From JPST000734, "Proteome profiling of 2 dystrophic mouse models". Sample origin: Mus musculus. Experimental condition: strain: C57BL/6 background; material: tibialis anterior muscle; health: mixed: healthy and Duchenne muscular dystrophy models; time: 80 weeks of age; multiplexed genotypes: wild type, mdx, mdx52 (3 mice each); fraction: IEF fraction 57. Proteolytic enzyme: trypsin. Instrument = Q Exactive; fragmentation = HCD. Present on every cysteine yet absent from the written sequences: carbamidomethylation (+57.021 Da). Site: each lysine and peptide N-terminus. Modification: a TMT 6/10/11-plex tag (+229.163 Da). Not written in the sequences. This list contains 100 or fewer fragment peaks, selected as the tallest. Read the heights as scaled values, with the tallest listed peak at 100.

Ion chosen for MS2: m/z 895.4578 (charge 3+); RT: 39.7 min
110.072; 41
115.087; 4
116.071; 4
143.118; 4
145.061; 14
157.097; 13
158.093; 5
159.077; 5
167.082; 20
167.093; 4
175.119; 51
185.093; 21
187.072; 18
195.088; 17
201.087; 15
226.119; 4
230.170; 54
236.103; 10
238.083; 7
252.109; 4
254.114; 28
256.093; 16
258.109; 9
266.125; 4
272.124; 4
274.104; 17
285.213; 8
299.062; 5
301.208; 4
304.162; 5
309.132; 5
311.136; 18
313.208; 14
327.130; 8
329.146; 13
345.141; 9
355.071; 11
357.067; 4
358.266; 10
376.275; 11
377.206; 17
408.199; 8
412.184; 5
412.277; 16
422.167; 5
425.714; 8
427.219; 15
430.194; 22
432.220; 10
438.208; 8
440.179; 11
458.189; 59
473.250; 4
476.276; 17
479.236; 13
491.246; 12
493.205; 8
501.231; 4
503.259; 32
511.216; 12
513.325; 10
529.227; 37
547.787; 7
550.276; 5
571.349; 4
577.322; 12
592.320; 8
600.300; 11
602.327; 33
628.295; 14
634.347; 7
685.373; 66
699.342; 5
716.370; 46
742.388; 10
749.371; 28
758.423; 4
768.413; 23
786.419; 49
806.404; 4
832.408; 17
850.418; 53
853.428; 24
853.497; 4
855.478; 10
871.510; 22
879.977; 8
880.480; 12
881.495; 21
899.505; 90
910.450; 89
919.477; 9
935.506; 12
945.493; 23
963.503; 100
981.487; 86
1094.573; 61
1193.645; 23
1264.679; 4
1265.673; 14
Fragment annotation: 175.119 [y1 +R], 304.162 [y2 +E], 432.220 [y3 +Q], 503.259 [y4 +A], 602.327 [y5 +V], 716.370 [y6 +N], 853.428 [y7 +H], 427.219 [y7²⁺], 910.450 [y8 +G], 981.487 [y9 +A], 491.246 [y9²⁺], 1094.573 [y10 +L], 547.787 [y10²⁺], 1193.645 [y11 +V], 1264.679 [y12 +A], 377.206 [b1 +M[+15.9949]], 476.276 [b2 +V], 577.322 [b3 +T], 634.347 [b4 +G], 749.371 [b5 +D], 850.418 [b6 +T], 963.503 [b7 +L], 158.093 [y1-NH3], 699.342 [y6-NH3], 412.277 [b2-CH4SO], 513.325 [b3-CH4SO], 685.373 [b5-CH4SO], 786.419 [b6-CH4SO], 832.408 [b6-H2O], 899.505 [b7-CH4SO], 945.493 [b7-H2O], 935.506 [a7], 145.061 [internal SG], 157.097 [internal PS-CO], 159.077 [internal TG], 167.082 [internal PS-H2O], 167.093 [internal GH-CO], 185.093 [internal PS], 187.072 [internal GE], 195.088 [internal GH], 201.087 [internal EA], 252.109 [internal HN], 254.114 [internal PSS-H2O], 256.093 [internal TGD-H2O], 258.109 [internal QE], 266.125 [internal AGH], 272.124 [internal PSS], 274.104 [internal TGD], 309.132 [internal GHN], 311.136 [internal AQE-H2O], 329.146 [internal AQE], 345.141 [internal SGEA], 408.199 [internal GHNV], 458.189 [internal PSSGE], 529.227 [internal PSSGEA], 110.072 [Imm-H], 230.170 [intact tag]
Putative IDs: {"M[+15.9949]VTGDTLPSSGEAVLAGHNVAQER": "firm"}
Molecular formula: C109[13C]4H187N32[15N]O40S
Error: +2.9 ppm
Intensity explained: 79%
Neutral mass: 2683.352 Da
Order not shown by the fragments: P8-E12